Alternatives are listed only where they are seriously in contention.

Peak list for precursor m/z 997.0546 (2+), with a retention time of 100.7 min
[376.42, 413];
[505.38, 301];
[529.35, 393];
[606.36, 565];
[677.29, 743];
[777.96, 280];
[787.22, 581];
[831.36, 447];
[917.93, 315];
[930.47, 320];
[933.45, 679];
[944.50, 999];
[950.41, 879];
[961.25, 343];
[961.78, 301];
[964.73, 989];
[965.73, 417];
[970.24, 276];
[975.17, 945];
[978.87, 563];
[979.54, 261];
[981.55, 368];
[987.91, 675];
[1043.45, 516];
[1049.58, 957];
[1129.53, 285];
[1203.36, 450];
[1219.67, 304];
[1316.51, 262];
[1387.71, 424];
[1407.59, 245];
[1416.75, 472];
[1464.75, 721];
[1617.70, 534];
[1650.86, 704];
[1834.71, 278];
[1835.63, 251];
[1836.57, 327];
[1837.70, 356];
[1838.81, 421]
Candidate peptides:
* [TMT6plex]-IGEGSTGIVC[Carbamidomethyl]IATEK[TMT6plex]: 0.99
Modifications: a TMT 6/10/11-plex tag on the N-terminus, carbamidomethylation on C10 and a TMT 6/10/11-plex tag on K15
Chemical formula: C80[13C]8H151N19[15N]2O28S
Bond coverage: 11 of 14
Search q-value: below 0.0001
Stretches of unproven order: G2-E3, S5-T6, C10-I11
Assignments:
[376.42, 413] (y1);
[505.38, 301] (y2);
[529.35, 393] (b3);
[606.36, 565] (y3);
[677.29, 743] (y4);
[777.96, 280] (unassigned);
[787.22, 581] (unassigned);
[831.36, 447] (b7);
[917.93, 315] (unassigned);
[930.47, 320] (unassigned);
[933.45, 679] (unassigned);
[944.50, 999] (b8);
[950.41, 879] (y6);
[961.25, 343] (unassigned);
[961.78, 301] (unassigned);
[964.73, 989] (unassigned);
[965.73, 417] (unassigned);
[970.24, 276] (unassigned);
[975.17, 945] (unassigned);
[978.87, 563] (unassigned);
[979.54, 261] (unassigned);
[981.55, 368] (unassigned);
[987.91, 675] (precursor-H2O²⁺);
[1043.45, 516] (b9);
[1049.58, 957] (y7);
[1129.53, 285] (unassigned);
[1203.36, 450] (unassigned);
[1219.67, 304] (y9);
[1316.51, 262] (b11);
[1387.71, 424] (b12);
[1407.59, 245] (y11);
[1416.75, 472] (unassigned);
[1464.75, 721] (y12);
[1617.70, 534] (b14);
[1650.86, 704] (y14);
[1834.71, 278] (unassigned);
[1835.63, 251] (unassigned);
[1836.57, 327] (unassigned);
[1837.70, 356] (unassigned);
[1838.81, 421] (unassigned)

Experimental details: Sample: Mus musculus. Sample conditions: strain: C57BL/6J background; material: hippocampus; time: postnatal day 20; extract: total proteome (phospho-enrichment flow-through), high-pH reversed-phase fraction; tmt mix: 5 control and 5 Ndr1/2 double knockout hippocampi; fraction: high-pH fraction 4. Enzymatic digestion was performed using trypsin. Spectra were acquired by CID fragmentation; the instrument was Orbitrap Eclipse. Low-resolution MS/MS; allow 0.5 m/z on fragment masses.